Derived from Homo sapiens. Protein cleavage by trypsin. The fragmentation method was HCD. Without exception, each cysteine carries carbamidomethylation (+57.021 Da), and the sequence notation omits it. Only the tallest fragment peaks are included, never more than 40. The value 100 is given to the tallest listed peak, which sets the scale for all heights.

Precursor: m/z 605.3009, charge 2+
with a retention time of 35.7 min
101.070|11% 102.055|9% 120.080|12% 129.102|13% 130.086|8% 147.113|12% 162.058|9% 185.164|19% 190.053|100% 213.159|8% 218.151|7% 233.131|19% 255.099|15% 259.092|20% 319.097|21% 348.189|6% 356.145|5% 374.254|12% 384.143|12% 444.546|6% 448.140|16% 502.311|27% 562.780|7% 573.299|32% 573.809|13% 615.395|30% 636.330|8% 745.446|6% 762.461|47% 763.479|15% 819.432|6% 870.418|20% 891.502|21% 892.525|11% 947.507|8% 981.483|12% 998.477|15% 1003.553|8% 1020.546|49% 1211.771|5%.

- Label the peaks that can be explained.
  Imm-Q (101.070), Imm-E (102.055), Imm-F (120.080), y1-H2O (129.102), y1-NH3 (130.086), y1 (147.113), a1 (162.058), b1 (190.053), y2 (218.151), b2-CH4SO (255.099), int EE (259.092), b2 (319.097), y3 (374.254), b3-CH4SO (384.143), b3 (448.140), y4 (502.311), p-CH4SO++ (573.299), y5 (615.395), y6-NH3 (745.446), y6 (762.461), y7 (891.502), y8 (1020.546)

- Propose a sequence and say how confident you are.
  [Acetyl]-M[Oxidation]EEFLQRAK 99%

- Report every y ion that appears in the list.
  y1, y2, y3, y4, y5, y6, y7 and y8.

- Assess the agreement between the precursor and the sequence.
  That is an error of +1.1 ppm, since the calculated m/z is 605.3003.